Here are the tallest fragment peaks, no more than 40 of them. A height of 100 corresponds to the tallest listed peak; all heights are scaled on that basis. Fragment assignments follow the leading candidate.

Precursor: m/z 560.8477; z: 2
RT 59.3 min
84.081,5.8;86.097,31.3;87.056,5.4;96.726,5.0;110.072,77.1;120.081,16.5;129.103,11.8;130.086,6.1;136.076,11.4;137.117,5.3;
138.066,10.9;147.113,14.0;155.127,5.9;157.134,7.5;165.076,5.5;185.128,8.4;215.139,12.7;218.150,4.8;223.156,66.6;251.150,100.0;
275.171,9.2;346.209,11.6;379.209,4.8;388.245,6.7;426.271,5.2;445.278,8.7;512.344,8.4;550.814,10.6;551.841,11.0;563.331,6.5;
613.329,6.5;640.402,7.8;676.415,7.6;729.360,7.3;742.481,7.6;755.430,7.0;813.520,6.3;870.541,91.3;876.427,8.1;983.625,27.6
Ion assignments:
147.113	y1 +K
218.150	y2 +A
275.171	y3 +G
346.209	y4 +A
445.278	y5 +V
742.481	y8 +ALI
813.520	y9 +A
870.541	y10 +G
983.625	y11 +L
251.150	b2 +HL
379.209	b4 +GA
563.331	b6 +AL
676.415	b7 +I
388.245	b8^2 +V
129.103	y1-H2O
130.086	y1-NH3
223.156	a2
551.841	precursor-H2O^2
157.134	int AL-CO
185.128	int AL
84.081	K-NH3 immonium
86.097	L/I immonium
110.072	H immonium
Suggested sequence: HLGAALIVAGAK
Chance of being right: 0.99
Formula: C51H89N15O13 | Theoretical neutral mass: 1119.6764 Da | Precursor mass error: +3.9 ppm | Backbone bonds with an ion: 10 of 11 | Observed mass: 1119.681 Da

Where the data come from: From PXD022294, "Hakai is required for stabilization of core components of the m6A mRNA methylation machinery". The sample derives from Drosophila melanogaster. Sample conditions: strain: S2R+; material: cells; silac mix: Hakai knockdown (heavy) vs lacZ control knockdown (light), forward. Cleaved with trypsin. MS/MS on Q Exactive Plus, fragmentation by HCD.